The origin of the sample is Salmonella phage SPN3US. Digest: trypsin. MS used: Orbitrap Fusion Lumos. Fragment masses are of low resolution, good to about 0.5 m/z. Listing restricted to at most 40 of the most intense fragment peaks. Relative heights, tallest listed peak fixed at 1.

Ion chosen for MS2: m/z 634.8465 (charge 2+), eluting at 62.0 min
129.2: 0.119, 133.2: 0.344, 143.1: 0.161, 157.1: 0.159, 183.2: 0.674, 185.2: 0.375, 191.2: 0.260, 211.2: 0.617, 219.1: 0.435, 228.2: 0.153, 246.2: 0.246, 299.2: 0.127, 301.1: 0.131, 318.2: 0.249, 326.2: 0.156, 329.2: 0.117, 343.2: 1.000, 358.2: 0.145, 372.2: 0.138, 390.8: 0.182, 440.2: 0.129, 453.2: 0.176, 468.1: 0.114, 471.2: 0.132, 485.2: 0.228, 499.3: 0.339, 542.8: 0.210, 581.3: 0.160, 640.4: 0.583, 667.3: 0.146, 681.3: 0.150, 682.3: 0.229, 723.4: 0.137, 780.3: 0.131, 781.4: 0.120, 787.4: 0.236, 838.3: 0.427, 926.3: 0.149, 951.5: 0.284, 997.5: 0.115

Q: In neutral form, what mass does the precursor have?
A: 1267.678 Da, i.e. (m/z − 1.00728) × 2.

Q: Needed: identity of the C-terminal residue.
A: N = asparagine.

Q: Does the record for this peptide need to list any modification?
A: No, there is none to report.

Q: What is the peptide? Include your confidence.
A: LADNALTVQPLN, probability 0.99

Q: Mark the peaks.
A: 343.2 is y3, 185.2 is b2, 133.2 is y1, 246.2 is y2, 485.2 is b5, 453.2 is y4-H2O, 581.3 is b6-NH3, 157.1 is a2, 326.2 is y3-NH3, 228.2 is y2-H2O, 471.2 is y4, 468.1 is b5-NH3